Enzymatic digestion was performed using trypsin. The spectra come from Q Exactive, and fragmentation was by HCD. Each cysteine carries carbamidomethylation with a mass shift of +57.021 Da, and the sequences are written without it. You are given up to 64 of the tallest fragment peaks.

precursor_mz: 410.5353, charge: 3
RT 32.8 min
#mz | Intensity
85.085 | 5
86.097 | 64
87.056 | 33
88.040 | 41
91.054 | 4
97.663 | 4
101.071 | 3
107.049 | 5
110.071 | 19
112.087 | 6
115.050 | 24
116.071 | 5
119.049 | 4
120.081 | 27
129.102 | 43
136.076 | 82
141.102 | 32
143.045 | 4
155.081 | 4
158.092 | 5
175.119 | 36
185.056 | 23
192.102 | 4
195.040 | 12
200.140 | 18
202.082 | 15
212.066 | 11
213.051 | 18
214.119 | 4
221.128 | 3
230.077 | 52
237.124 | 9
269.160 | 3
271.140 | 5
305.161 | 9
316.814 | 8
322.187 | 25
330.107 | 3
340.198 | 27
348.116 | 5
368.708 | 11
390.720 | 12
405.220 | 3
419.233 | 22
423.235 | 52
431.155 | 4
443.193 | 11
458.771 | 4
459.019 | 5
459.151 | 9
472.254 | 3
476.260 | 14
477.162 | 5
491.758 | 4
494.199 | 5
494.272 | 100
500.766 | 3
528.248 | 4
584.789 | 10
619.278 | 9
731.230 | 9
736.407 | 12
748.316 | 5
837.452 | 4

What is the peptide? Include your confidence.
DNYTK[+114.0429]ATFR (99%)

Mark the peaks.
  87.056 imm. N
  88.040 a1
  112.087 imm. R-17
  120.081 imm. F
  136.076 imm. Y
  158.092 y1-17
  175.119 y1
  202.082 a2
  212.066 b2-18
  213.051 b2-17
  230.077 b2
  305.161 y2-17
  322.187 y2
  368.708 y5(2+)
  405.220 y3-18
  419.233 y6(2+)
  423.235 y3
  476.260 y4-18
  477.162 b4-17
  491.758 y7-18(2+)
  494.272 y4
  500.766 y7(2+)
  528.248 b8(2+)
  736.407 y5
  837.452 y6

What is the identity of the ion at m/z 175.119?
m/z 175.119: y1, the last residue (R), charge 1+.